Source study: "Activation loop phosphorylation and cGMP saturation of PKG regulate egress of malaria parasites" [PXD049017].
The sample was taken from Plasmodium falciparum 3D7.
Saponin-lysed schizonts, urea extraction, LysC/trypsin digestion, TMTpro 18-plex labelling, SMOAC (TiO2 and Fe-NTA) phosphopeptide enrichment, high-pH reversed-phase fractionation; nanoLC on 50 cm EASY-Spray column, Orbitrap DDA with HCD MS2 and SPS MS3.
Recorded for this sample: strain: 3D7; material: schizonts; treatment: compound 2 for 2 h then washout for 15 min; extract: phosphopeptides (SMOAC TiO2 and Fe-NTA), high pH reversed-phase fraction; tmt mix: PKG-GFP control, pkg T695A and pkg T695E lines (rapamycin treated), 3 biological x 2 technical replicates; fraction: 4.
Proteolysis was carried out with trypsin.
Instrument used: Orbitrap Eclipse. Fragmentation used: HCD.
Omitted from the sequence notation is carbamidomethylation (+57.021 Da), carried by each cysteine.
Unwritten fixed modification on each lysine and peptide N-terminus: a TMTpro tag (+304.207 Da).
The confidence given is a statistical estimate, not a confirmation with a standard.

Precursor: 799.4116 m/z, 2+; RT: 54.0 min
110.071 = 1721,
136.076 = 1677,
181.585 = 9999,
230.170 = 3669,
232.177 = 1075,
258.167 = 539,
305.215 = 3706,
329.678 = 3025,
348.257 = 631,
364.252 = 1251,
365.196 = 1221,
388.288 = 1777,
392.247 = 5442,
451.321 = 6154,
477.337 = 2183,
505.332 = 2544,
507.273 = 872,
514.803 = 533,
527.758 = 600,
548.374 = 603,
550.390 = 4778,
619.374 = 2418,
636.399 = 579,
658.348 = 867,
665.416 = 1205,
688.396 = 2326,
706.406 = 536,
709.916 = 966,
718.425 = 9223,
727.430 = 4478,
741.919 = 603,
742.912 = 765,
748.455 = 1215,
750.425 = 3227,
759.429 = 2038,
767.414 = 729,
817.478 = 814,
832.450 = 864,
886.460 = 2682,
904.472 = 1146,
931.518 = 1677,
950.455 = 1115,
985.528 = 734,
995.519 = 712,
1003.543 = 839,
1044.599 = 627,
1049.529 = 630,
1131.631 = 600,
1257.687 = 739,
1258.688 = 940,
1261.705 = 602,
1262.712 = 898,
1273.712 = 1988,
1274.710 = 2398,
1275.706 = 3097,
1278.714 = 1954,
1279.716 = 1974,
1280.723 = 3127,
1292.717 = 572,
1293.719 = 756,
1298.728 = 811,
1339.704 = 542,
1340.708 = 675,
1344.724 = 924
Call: SINS(+79.97)M(+15.99)DVK [almost certain]
Elemental formula: C52[13C]14H115N12[15N]4O24PS
Theoretical neutral mass: 1596.8080 Da
Precursor mass error: +0.4 ppm
Taxon: Plasmodium falciparum
Order taken from the database: S4-M5
Peak labels:
110.071 = 1721 (unknown),
136.076 = 1677 (unknown),
181.585 = 9999 (unknown),
230.170 = 3669 (unknown),
232.177 = 1075 (unknown),
258.167 = 539 (unknown),
305.215 = 3706 (whole tag),
329.678 = 3025 (unknown),
348.257 = 631 (unknown),
364.252 = 1251 (a1),
365.196 = 1221 (unknown),
388.288 = 1777 (unknown),
392.247 = 5442 (b1),
451.321 = 6154 (y1),
477.337 = 2183 (a2),
505.332 = 2544 (b2),
507.273 = 872 (unknown),
514.803 = 533 (unknown),
527.758 = 600 (unknown),
548.374 = 603 (unknown),
550.390 = 4778 (y2),
619.374 = 2418 (b3),
636.399 = 579 (unknown),
658.348 = 867 (unknown),
665.416 = 1205 (y3),
688.396 = 2326 (b4-H3PO4),
706.406 = 536 (unknown),
709.916 = 966 (unknown),
718.425 = 9223 (unknown),
727.430 = 4478 (unknown),
741.919 = 603 (unknown),
742.912 = 765 (unknown),
748.455 = 1215 (y4-CH4SO),
750.425 = 3227 (precursor-H3PO4++),
759.429 = 2038 (unknown),
767.414 = 729 (precursor-CH4SO++),
817.478 = 814 (unknown),
832.450 = 864 (unknown),
886.460 = 2682 (unknown),
904.472 = 1146 (unknown),
931.518 = 1677 (unknown),
950.455 = 1115 (b6-H3PO4),
985.528 = 734 (unknown),
995.519 = 712 (y6-H3PO4),
1003.543 = 839 (unknown),
1044.599 = 627 (unknown),
1049.529 = 630 (b7-H3PO4),
1131.631 = 600 (unknown),
1257.687 = 739 (unknown),
1258.688 = 940 (unknown),
1261.705 = 602 (unknown),
1262.712 = 898 (unknown),
1273.712 = 1988 (unknown),
1274.710 = 2398 (unknown),
1275.706 = 3097 (unknown),
1278.714 = 1954 (unknown),
1279.716 = 1974 (unknown),
1280.723 = 3127 (unknown),
1292.717 = 572 (unknown),
1293.719 = 756 (unknown),
1298.728 = 811 (unknown),
1339.704 = 542 (unknown),
1340.708 = 675 (unknown),
1344.724 = 924 (unknown)